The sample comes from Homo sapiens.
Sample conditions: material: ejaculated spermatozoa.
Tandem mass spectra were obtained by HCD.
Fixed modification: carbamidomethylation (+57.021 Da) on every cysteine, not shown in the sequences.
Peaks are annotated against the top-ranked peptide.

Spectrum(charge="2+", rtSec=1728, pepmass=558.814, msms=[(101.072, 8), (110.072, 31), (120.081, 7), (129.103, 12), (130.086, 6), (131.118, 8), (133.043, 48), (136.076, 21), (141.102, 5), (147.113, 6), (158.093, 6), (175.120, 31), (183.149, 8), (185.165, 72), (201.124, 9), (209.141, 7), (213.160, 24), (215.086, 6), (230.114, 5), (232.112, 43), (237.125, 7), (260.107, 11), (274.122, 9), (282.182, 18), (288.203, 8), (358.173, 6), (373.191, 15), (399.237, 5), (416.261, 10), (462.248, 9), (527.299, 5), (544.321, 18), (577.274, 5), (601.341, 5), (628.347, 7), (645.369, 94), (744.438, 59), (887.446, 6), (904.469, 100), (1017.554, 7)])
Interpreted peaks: 101.072: imm Q, 133.043: imm C(cam), 158.093: y1-NH3, 175.120: y1, 185.165: a2, 201.124: int VT, 213.160: b2, 230.114: int TQ, 232.112: int CV-CO, 260.107: int CV, 274.122: int LC, 288.203: y2, 358.173: int TQQ, 373.191: b3, 399.237: y3-NH3, 416.261: y3, 527.299: y4-NH3, 544.321: y4, 628.347: y5-NH3, 645.369: y5, 744.438: y6, 887.446: y7-NH3, 904.469: y7, 1017.554: y8
Ranking:
  VLCVTQQLR - 99%
Molecular formula: C47H85N15O14S; Intensity explained: 79%; From protein: Zona pellucida-binding protein 1 (ZPBP, Q9BS86); Taxon: Homo sapiens; Stretches of unproven order: none